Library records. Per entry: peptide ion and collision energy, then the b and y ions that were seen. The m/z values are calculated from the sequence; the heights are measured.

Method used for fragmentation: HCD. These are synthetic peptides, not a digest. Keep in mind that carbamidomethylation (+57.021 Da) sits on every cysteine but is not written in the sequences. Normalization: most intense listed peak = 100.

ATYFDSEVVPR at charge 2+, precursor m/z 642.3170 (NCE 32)
173.0921	10	b2
175.1190	13	y1
272.1717	37	y2
336.1554	4	b3
371.2401	18	y3
470.3085	22	y4
599.3511	13	y5
686.3832	59	y6
801.4101	100	y7
948.4785	90	y8
1111.5419	34	y9
1212.5895	1	y10

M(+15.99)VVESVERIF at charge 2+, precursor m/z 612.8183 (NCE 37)
166.0863	8	y1
247.1111	34	b2
279.1703	3	y2
346.1795	29	b3
435.2714	13	y3
475.2221	1	b4
564.3140	12	y4
663.3824	11	y5
750.4145	52	y6
879.4570	75	y7
978.5255	100	y8
1077.5939	10	y9

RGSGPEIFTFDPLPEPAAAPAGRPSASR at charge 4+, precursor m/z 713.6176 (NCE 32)
175.1190	4	y1
349.1850	2	b7++
358.1833	1	b4
403.5547	13	y13+++
422.7192	2	b8++
449.7463	4	y9++
473.2431	6	b9++
478.9198	6	y15+++
485.2649	3	y10++
517.2729	3	y5
520.7834	5	y11++
556.3020	5	y12++
584.2787	12	b6
604.2908	2	b11++
604.8284	64	y13++
652.8171	2	b12++
697.3628	23	b7
709.3591	5	b13++
717.8760	100	y15++
774.4181	5	y16++
822.9445	44	y17++
844.4312	12	b8
880.4579	6	y18++
898.4854	2	y9
945.4789	6	b9
969.5225	1	y10
1004.5160	2	y20++
1092.5472	3	b10
1207.5742	17	b11
1417.7111	7	b13